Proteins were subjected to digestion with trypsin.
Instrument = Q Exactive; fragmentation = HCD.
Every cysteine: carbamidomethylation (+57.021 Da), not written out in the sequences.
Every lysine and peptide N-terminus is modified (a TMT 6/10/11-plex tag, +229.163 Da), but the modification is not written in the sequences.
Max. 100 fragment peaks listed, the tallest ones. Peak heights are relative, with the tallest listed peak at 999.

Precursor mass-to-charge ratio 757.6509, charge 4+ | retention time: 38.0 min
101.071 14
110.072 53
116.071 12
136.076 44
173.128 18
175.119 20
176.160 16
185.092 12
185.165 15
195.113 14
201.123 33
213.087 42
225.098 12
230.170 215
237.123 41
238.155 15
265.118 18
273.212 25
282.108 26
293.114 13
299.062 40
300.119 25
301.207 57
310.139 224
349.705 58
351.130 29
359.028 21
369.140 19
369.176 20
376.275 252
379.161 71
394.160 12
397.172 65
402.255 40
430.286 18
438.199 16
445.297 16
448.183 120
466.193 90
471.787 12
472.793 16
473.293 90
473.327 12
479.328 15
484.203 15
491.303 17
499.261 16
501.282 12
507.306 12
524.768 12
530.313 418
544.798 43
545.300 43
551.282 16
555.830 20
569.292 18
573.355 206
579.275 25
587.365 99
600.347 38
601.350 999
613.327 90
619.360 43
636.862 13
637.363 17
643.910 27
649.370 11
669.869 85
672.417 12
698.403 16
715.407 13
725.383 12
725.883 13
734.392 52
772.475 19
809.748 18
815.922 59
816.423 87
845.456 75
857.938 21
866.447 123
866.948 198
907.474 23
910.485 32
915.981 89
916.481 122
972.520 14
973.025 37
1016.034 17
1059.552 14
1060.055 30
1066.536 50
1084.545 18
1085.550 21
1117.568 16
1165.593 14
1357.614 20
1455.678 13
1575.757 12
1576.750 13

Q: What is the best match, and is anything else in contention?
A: ATAGAPPDSSLVTYELHSRPEQDK
Assignment confidence: 0.99
Runners-up: -

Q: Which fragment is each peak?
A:
immonium Q	101.07
immonium H	110.07
immonium Y	136.08
SL-CO internal	173.13
PD-CO internal	185.09
PP internal	195.11
SL internal	201.12
PD internal	213.09
HS internal	225.10
intact tag	230.17
TY-CO internal	237.12
TY internal	265.12
a_1	273.21
PDS-H2O internal	282.11
YE internal	293.11
PDS internal	300.12
b_1	301.21
PPD internal	310.14
y_1	376.28
TYE internal	394.16
PPDS internal	397.17
b_2	402.26
a_3	445.30
b_3	473.29
PPDSS internal	484.20
y_2	491.30
y_6++	501.28
b_4	530.31
y_7++	544.80
y_7++ iso1	545.30
a_5	573.36
b_5	601.35
y_8++	613.33
y_3	619.36
y_9++	669.87
b_6	698.40
y_10-H2O++	725.38
y_10-NH3++	725.88
y_10++	734.39
y_19+++	809.75
y_11++	815.92
y_11++ iso1	816.42
y_5	845.46
y_12-NH3++	857.94
y_12++	866.45
y_12++ iso1	866.95
y_13-NH3++	907.47
b_8	910.49
y_13++	915.98
y_13++ iso1	916.48
y_14++	972.52
y_15++	1016.03
y_16++	1059.55
y_16++ iso1	1060.06
b_10-H2O	1066.54
b_10	1084.55
b_10 iso1	1085.55
y_18++	1165.59

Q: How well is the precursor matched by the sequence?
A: The deviation from the calculated m/z of 757.6501 is +1.0 ppm.

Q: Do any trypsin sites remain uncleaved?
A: No.

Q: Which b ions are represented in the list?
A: b1, b2, b3, b4, b5, b6, b8 and b10.